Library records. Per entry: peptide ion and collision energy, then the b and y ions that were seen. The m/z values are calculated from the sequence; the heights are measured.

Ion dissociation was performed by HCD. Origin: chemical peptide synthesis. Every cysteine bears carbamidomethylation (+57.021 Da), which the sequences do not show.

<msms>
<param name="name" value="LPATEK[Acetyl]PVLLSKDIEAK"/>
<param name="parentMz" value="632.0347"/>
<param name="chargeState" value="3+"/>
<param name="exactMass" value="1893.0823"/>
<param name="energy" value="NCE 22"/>
<peak_mz>147.1128 211.1441 218.1499 282.1812 395.7189 439.7527 452.2609 460.2766 496.2948 508.8029 606.8635 682.3770 691.9163 717.9138 756.4376 790.4305 806.9614 838.9771 842.4800 878.4982 891.0064 903.5146 991.5823 1016.5986 1104.6664 1212.7198</peak_mz>
<intensity>3 15 36 9 3 9 6 6 9 3 9 9 15 15 18 15 52 64 100 12 30 15 12 3 3 3</intensity>
<assignment>"y1" "b2" "y2" "b3" "y7++" "b8++" "y8++" "y4" "b9++" "y9++" "y11++" "b6" "y12++" "b13++" "y13++" "y7" "y14++" "b15++" "y15++" "b8" "y16++" "y8" "b9" "y9" "b10" "y11"</assignment>
</msms>

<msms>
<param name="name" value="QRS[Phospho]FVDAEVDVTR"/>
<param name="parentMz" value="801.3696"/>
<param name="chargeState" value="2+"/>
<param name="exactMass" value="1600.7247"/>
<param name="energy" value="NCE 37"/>
<peak_mz>175.1190 285.1670 375.2350 490.2620 589.3304 789.4101 904.4371 1003.5055 1150.5739</peak_mz>
<intensity>100 19 73 9 14 69 31 14 33</intensity>
<assignment>"y1" "b2" "y3" "y4" "y5" "y7" "y8" "y9" "y10"</assignment>
</msms>

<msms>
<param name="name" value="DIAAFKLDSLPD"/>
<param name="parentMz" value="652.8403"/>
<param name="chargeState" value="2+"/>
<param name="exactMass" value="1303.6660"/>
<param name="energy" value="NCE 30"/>
<peak_mz>229.1183 231.0975 300.1554 344.1816 371.1925 518.2609 646.3559 759.4399 787.4196 874.4669 934.4880 961.4989 1005.5251 1074.5830 1076.5623</peak_mz>
<intensity>12 100 9 2 8 4 2 2 1 3 2 5 2 6 4</intensity>
<assignment>"b2" "y2" "b3" "y3" "b4" "b5" "b6" "b7" "y7" "b8" "y8" "b9" "y9" "b10" "y10"</assignment>
</msms>